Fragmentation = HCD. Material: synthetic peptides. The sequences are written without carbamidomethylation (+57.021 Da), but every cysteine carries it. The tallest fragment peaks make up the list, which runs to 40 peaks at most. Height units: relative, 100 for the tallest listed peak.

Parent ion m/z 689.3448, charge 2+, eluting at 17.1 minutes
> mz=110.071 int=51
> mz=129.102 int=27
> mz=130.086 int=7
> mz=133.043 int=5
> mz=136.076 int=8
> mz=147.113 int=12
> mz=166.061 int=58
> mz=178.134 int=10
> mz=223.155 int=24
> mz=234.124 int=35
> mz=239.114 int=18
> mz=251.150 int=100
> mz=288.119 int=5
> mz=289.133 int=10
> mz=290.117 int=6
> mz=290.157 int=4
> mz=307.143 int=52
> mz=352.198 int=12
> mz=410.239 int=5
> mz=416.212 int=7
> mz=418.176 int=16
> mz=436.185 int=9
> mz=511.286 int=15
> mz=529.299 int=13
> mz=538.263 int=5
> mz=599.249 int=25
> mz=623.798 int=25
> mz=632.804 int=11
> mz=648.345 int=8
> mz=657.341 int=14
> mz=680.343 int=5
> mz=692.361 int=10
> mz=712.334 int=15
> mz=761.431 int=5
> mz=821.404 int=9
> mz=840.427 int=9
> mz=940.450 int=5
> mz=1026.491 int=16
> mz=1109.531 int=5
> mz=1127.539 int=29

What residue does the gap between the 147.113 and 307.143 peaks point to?
The residue matching the gap of 160.030 is cysteine (C) with carbamidomethylation, residue mass 160.031.

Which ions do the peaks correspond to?
| m/z | ion |
|---|---|
| 147.11 | y(1) |
| 307.14 | y(2) |
| 436.19 | y(3) |
| 599.25 | y(4) |
| 712.33 | y(5) |
| 840.43 | y(6) |
| 1026.49 | y(8) |
| 1127.54 | y(9) |
| 632.80 | y(10)++ |
| 251.15 | b(2) |
| 352.20 | b(3) |
| 538.26 | b(5) |
| 129.10 | y(1)-H2O |
| 130.09 | y(1)-NH3 |
| 289.13 | y(2)-H2O |
| 290.12 | y(2)-NH3 |
| 418.18 | y(3)-H2O |
| 1109.53 | y(9)-H2O |
| 623.80 | y(10)-H2O++ |
| 648.35 | b(6)-H2O |
| 761.43 | b(7)-H2O |
| 223.16 | a(2) |
| 680.34 | parent-H2O++ |
| 239.11 | internal HT |
| 288.12 | internal TGE |
| 416.21 | internal TGEK |
| 110.07 | Imm-H |
| 133.04 | Imm-C(cam) |
| 136.08 | Imm-Y |

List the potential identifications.
IHTGEKLYECK
Est. probability: 0.99
Next best: nothing close

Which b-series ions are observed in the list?
b2, b3 and b5.

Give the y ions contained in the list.
y1, y2, y3, y4, y5, y6, y8, y9 and y10.

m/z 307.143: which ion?
m/z 307.143 is y(2): the last 2 residues (CK), charge 1+.